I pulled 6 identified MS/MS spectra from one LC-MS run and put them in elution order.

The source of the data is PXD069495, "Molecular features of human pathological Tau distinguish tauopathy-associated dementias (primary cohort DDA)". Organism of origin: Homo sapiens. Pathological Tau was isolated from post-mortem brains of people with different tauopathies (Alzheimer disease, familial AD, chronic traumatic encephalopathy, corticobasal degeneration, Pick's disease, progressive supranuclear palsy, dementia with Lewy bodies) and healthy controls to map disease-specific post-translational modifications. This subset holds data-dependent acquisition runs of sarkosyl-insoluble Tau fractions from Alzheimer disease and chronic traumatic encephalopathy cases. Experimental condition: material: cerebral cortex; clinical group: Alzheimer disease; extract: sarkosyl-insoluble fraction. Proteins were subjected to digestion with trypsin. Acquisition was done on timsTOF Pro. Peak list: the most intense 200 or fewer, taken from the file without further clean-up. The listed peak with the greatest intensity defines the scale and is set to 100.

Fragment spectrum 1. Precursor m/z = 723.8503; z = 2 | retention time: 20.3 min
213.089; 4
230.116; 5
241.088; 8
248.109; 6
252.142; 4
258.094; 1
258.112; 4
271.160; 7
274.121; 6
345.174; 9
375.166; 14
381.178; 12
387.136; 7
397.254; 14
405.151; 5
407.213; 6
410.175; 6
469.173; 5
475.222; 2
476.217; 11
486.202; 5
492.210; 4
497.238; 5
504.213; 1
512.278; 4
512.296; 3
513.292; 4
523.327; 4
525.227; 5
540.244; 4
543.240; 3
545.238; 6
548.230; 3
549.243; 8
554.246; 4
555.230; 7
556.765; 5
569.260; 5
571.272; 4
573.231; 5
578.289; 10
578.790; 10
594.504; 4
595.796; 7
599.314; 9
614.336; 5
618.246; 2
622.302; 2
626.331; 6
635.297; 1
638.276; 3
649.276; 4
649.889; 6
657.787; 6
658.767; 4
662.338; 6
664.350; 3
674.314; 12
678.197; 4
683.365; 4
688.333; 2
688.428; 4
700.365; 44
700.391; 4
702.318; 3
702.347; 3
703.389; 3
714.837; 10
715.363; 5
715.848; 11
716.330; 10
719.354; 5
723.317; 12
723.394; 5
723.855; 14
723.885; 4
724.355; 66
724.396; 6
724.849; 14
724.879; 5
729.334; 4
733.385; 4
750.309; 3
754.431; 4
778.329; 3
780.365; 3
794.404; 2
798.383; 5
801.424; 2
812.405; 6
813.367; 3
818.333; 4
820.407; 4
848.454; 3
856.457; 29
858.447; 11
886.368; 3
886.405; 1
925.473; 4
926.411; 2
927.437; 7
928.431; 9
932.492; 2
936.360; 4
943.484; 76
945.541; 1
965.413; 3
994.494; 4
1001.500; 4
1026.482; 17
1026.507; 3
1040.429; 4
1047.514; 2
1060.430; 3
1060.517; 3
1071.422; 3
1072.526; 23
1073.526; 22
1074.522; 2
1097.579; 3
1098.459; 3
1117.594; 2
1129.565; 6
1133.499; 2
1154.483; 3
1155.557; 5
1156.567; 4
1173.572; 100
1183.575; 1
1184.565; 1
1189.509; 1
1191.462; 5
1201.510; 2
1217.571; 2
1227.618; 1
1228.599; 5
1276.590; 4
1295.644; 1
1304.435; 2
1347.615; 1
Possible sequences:
  VC[Propionamide]TESGVTSDHLK (99%)
Explained intensity: 42%
Bond coverage: 9 of 12
Fragment annotation:
274.12 → b2
345.17 → internal SGVT
375.17 → b3
397.25 → y3
476.22 → a4
486.20 → b4-H2O
504.21 → b4
512.28 → y4
573.23 → b5-H2O
578.29 → y11-H2O^2
578.79 → y11-H2O^2+i
599.31 → y5
674.31 → y12^2
700.37 → y6
714.84 → prec-H2O^2
856.46 → y8
925.47 → y9-H2O
943.48 → y9
1072.53 → y10
1073.53 → y10+i
1074.52 → y10+2i
1155.56 → y11-H2O
1156.57 → y11-H2O+i
1173.57 → y11
1347.62 → y12

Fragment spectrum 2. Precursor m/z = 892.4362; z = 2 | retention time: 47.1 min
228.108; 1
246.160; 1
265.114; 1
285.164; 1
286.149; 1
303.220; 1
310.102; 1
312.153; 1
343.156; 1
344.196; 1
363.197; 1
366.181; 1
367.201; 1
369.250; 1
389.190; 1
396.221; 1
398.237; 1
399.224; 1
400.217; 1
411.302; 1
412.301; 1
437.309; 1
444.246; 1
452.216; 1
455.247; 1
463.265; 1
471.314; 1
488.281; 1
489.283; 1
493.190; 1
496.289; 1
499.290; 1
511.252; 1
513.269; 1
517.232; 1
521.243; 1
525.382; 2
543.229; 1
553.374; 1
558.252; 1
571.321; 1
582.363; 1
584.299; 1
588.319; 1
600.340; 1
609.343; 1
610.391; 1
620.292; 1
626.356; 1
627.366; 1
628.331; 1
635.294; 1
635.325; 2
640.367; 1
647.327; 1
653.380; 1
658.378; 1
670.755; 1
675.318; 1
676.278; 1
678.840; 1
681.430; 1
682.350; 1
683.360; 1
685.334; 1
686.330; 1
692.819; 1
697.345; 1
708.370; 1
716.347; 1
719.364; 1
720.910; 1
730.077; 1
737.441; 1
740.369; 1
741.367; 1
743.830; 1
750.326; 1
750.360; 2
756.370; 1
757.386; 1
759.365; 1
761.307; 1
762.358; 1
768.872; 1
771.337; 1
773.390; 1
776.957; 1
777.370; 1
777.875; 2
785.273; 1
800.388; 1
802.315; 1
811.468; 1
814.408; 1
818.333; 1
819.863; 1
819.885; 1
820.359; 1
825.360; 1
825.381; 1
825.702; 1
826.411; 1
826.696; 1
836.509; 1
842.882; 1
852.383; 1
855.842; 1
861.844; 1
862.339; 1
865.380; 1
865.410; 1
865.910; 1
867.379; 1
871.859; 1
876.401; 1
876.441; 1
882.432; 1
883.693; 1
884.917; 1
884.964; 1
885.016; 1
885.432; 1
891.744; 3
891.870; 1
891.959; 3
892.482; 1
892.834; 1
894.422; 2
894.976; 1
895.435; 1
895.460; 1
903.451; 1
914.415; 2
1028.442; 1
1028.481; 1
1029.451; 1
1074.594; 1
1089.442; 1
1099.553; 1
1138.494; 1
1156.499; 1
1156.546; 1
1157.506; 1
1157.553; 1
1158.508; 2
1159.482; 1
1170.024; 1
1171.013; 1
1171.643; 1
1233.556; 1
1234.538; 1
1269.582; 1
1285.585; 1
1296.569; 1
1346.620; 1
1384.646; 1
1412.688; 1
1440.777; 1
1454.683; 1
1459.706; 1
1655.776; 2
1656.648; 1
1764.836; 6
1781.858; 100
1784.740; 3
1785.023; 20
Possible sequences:
  KQELEEIC[Propionamide]HDLEAR (90%)
Explained intensity: 4%
Bond coverage: 8 of 13
Fragment annotation:
246.16 → y2
488.28 → y4
499.29 → b4
628.33 → b5
740.37 → y6
757.39 → b6
819.89 → y13-NH3^2
914.42 → y7
1156.55 → y9
1157.55 → y9+i
1285.59 → y10
1296.57 → b10
1655.78 → y13

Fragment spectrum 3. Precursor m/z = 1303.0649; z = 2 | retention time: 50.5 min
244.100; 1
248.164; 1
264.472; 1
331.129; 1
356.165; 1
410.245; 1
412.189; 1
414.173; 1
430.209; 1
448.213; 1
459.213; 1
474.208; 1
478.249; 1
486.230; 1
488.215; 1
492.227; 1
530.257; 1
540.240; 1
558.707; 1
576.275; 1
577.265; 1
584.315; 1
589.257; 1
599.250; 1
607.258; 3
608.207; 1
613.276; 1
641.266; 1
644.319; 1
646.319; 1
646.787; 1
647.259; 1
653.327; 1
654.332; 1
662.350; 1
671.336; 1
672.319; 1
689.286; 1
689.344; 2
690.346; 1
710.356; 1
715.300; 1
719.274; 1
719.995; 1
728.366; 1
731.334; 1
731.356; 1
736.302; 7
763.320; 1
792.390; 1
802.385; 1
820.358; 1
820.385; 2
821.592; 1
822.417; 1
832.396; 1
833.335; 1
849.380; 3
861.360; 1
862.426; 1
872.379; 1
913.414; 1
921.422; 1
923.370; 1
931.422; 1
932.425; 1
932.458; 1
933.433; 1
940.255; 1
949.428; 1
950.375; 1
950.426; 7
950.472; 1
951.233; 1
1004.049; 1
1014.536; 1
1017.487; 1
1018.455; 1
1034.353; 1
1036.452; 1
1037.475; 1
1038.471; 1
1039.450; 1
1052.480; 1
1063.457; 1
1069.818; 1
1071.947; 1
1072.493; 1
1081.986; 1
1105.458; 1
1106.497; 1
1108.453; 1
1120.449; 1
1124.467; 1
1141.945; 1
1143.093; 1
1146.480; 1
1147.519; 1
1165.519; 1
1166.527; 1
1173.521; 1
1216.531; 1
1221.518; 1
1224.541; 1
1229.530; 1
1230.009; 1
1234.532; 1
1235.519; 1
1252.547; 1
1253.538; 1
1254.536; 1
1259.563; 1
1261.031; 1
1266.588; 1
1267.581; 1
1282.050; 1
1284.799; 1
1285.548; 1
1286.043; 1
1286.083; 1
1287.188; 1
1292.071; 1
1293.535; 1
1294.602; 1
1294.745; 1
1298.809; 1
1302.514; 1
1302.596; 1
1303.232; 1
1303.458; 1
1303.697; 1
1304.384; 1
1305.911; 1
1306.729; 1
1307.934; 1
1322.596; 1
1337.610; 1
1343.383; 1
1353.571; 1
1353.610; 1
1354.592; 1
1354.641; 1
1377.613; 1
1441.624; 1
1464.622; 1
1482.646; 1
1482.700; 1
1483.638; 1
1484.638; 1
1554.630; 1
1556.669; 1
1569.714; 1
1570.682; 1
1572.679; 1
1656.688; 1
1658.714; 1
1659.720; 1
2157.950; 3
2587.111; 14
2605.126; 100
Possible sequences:
  SSSSVQLMESSESTNTTIEDEDTK (90%)
Explained intensity: 72%
Bond coverage: 17 of 23
Fragment annotation:
248.16 → y2
331.13 → b4-H2O
492.23 → y4
589.26 → y5-H2O
607.26 → y5
671.34 → b7-H2O
672.32 → b7-NH3
689.34 → b7
690.35 → b7+i
719.27 → y6-NH3
736.30 → y6
792.39 → a8
802.39 → b8-H2O
820.36 → y15-NH3^2
820.39 → b8
849.38 → y7
931.42 → b9-H2O
932.43 → b9-H2O+i
949.43 → b9
950.38 → y17-NH3^2
950.43 → y8
1018.46 → b10-H2O
1036.45 → b10
1147.52 → y10-H2O
1165.52 → y10
1166.53 → y10+i
1224.54 → a12
1234.53 → b12-H2O
1235.52 → b12-NH3
1252.55 → b12
1259.56 → y23^2
1266.59 → y11
1267.58 → y11+i
1353.61 → y12
1464.62 → y13-H2O
1482.65 → y13
1483.64 → y13+i
1484.64 → y13+2i
1554.63 → b15
1656.69 → y15
2157.95 → y19
2605.13 → prec

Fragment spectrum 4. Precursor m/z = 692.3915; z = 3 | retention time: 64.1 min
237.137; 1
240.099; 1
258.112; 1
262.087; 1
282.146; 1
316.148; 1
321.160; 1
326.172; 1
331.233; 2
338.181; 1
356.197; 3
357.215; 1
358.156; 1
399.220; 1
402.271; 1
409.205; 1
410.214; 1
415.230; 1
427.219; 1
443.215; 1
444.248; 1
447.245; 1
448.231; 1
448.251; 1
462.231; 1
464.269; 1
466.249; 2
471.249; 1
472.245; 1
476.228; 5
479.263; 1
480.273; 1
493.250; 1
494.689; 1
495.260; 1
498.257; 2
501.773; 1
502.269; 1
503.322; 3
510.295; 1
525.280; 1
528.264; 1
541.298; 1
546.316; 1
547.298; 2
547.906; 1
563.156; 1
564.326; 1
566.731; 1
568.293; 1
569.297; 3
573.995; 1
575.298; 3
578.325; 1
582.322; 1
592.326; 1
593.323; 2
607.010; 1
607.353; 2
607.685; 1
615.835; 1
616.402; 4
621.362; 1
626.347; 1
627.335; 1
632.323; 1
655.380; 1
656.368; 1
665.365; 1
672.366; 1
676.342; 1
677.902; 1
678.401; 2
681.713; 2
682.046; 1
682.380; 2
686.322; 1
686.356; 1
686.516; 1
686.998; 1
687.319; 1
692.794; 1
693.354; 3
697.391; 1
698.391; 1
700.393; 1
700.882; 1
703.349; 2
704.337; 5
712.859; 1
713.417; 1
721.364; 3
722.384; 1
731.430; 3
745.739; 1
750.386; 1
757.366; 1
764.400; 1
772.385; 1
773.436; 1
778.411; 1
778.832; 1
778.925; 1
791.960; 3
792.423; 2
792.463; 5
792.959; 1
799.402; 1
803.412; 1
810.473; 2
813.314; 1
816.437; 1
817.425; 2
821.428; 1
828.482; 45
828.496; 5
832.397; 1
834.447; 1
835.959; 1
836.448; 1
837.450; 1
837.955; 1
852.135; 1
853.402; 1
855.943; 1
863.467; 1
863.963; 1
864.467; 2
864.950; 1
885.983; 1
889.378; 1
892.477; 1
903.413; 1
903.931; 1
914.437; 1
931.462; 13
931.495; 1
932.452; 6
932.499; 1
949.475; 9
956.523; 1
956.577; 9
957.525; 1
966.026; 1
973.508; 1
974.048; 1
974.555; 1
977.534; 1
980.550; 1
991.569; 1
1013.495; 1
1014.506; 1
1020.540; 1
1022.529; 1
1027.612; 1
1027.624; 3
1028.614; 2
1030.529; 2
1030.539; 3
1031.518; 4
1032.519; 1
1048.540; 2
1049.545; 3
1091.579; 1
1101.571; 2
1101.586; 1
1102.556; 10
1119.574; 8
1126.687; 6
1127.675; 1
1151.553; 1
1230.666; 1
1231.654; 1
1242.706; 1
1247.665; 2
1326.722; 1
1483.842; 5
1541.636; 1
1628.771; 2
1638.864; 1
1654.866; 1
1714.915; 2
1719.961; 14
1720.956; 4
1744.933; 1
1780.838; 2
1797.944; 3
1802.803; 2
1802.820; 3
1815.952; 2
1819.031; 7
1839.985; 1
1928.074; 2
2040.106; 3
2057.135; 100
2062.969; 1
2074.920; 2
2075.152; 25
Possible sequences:
  QQVHVELDVAKPDLTAALK (99%)
Explained intensity: 54%
Bond coverage: 17 of 18
Fragment annotation:
237.14 → internal VH
240.10 → b2-NH3
326.17 → internal PDL
331.23 → y3
338.18 → b3-H2O
356.20 → b3
357.22 → y7-H2O^2
402.27 → y4
427.22 → internal PDLT
476.23 → b4-NH3
479.26 → internal HVEL
493.25 → b4
498.26 → internal PDLTA
503.32 → y5
564.33 → a5
569.30 → internal PDLTAA
574.00 → y16^3
575.30 → b5-NH3
592.33 → b5
615.84 → b11-NH3^2
616.40 → y6
621.36 → y12^2
677.90 → y13^2
678.40 → y13^2+i
703.35 → b6-H2O
704.34 → b6-NH3
713.42 → y7-H2O
721.36 → b6
731.43 → y7
778.41 → b14-NH3^2
791.96 → y15^2
792.46 → y15^2+i
792.96 → y15^2+2i
810.47 → y8-H2O
816.44 → b7-H2O
817.43 → b7-NH3
828.48 → y8
834.45 → b7
931.46 → b8-H2O
932.45 → b8-NH3
949.48 → b8
956.52 → b18-NH3^2
956.58 → y9
974.05 → y18^2
974.56 → y18^2+i
1020.54 → a9
1027.61 → y10
1028.61 → y10+i
1030.53 → b9-H2O
1031.52 → b9-NH3
1032.52 → b9-NH3+i
1048.54 → b9
1049.55 → b9+i
1091.58 → a10
1101.57 → b10-H2O
1102.56 → b10-NH3
1119.57 → b10
1126.69 → y11
1230.67 → b11-NH3
1247.67 → b11
1326.72 → b12-H2O
1483.84 → y14
1719.96 → y16
1720.96 → y16+i
1744.93 → b16
1797.94 → b17-H2O
1815.95 → b17
1819.03 → y17
2075.15 → prec

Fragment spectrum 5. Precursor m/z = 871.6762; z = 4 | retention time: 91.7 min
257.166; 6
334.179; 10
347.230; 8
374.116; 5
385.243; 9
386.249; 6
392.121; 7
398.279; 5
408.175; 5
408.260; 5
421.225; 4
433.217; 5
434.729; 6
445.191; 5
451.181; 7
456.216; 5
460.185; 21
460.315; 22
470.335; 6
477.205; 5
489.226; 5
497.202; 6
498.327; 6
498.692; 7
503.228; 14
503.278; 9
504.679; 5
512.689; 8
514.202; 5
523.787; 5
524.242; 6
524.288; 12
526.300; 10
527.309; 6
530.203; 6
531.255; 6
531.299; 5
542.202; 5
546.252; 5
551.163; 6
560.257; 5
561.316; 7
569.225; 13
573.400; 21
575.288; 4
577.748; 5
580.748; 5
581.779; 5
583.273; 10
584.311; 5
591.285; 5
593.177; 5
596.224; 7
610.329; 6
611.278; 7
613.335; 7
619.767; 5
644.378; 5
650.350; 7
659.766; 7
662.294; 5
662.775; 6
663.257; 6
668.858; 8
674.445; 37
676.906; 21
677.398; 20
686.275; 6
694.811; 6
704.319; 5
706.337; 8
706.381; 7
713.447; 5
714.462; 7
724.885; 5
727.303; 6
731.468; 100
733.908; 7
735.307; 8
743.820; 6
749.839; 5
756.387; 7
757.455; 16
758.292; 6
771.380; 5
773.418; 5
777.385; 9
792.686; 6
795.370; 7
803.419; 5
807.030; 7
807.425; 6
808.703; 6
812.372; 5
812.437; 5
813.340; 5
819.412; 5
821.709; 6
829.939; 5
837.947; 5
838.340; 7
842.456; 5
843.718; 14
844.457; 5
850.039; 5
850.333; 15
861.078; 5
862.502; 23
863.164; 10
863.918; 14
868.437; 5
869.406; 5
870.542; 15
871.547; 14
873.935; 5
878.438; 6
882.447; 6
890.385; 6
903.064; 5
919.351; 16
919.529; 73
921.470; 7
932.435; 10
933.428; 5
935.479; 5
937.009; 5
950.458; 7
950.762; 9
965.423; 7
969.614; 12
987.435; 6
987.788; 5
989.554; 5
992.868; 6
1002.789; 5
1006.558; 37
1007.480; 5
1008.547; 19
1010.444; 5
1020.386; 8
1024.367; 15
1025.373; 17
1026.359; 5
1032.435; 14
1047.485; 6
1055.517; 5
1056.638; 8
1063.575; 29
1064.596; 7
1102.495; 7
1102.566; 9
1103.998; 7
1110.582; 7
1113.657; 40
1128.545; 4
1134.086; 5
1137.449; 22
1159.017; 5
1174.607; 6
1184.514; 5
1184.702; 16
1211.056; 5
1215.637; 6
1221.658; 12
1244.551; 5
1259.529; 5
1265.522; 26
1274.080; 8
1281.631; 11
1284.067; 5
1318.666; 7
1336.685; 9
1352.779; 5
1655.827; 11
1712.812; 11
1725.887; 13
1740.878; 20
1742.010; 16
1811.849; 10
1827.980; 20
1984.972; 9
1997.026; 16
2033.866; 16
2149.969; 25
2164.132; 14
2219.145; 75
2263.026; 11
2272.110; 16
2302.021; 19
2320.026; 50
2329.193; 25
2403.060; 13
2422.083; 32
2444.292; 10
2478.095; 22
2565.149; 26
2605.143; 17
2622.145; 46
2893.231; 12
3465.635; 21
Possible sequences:
  KESESC[Propionamide]DC[Propionamide]LQGFQLTHSLGGGTGSGMGTLLISK (99%)
Explained intensity: 41%
Bond coverage: 17 of 32
Fragment annotation:
347.23 → y3
385.24 → internal GTLL
456.22 → b4-H2O
460.32 → y4
512.69 → b8^2
523.79 → y11-NH3^2
551.16 → internal SC[Propionamide]DC[Propionamide]
569.23 → b9^2
573.40 → y5
674.45 → y6
713.45 → y7-H2O
724.89 → y16^2
731.47 → y7
735.31 → b6
850.33 → b7
862.50 → y8
919.53 → y9
935.48 → y20-NH3^2
1006.56 → y10
1024.37 → b8
1025.37 → b8+i
1063.58 → y11
1137.45 → b9
1211.06 → b22^2
1221.66 → y13
1265.52 → b10
1274.08 → b24-H2O^2
1318.67 → y15-NH3
1655.83 → y18-NH3
1997.03 → y21-H2O
2219.15 → y23
2263.03 → b20
2302.02 → b21-H2O
2320.03 → b21
2329.19 → y24-H2O
2403.06 → b22-H2O
2478.10 → b23
2565.15 → b24
2605.14 → b25-NH3
2622.15 → b25
2893.23 → b28-H2O

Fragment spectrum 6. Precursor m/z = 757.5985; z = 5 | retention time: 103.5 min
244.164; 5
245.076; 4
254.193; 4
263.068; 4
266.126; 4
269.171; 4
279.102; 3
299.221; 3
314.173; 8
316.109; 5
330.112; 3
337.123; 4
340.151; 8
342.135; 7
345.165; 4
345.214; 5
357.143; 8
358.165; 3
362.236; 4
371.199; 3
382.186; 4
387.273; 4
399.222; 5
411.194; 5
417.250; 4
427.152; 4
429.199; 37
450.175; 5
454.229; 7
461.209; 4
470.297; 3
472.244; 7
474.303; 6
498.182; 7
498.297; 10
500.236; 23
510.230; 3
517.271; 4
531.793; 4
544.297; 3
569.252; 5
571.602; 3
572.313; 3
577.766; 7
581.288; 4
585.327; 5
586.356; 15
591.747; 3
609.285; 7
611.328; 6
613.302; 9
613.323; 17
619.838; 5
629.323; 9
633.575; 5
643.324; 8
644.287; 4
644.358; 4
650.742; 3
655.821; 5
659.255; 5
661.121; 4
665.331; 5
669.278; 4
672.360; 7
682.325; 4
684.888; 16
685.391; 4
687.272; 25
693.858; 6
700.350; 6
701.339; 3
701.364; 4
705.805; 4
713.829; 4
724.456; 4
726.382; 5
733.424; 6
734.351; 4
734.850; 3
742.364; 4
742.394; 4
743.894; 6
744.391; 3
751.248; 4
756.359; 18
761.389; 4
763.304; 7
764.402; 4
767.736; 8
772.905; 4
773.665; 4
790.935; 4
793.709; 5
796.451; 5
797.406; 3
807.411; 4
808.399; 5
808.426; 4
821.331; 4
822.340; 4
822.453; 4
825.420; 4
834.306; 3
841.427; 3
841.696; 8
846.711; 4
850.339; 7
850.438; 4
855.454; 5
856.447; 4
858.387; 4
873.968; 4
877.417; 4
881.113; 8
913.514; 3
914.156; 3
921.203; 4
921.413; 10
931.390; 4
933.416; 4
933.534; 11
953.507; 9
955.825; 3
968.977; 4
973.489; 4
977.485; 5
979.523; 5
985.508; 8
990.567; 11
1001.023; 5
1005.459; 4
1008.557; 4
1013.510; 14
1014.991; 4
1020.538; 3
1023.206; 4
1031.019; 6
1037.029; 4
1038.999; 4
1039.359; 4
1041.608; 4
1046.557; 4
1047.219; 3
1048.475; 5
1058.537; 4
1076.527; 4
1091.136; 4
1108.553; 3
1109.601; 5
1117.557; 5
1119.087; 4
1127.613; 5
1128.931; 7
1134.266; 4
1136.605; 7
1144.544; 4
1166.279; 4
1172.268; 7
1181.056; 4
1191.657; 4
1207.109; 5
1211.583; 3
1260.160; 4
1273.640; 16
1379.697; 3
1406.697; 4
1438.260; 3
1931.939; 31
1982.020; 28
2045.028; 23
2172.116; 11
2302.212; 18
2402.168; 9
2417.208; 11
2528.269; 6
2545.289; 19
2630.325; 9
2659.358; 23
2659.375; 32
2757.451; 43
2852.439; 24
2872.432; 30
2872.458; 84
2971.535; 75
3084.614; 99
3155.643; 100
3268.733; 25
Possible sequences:
  SLADELALVDVLEDKLKGEMMDLQHGSLFLQTPK (99%)
Explained intensity: 40%
Bond coverage: 17 of 33
Fragment annotation:
244.16 → y2
245.08 → internal DE
266.13 → internal QH
314.17 → internal ELA
345.21 → y3
399.22 → internal ALVD
429.20 → internal LADE
586.36 → y5
619.84 → y11-NH3^2
629.32 → b6
672.36 → a7
684.89 → y12^2
685.39 → y12^2+i
700.35 → b7
733.42 → y6
742.39 → y13^2
767.74 → b21^3
933.53 → y8
990.57 → y9
1109.60 → y10-H2O
1127.61 → y10
1931.94 → y17
2528.27 → y22-NH3
2545.29 → y22
2757.45 → y24
2872.46 → y25
2971.54 → y26
3084.61 → y27
3155.64 → y28
3268.73 → y29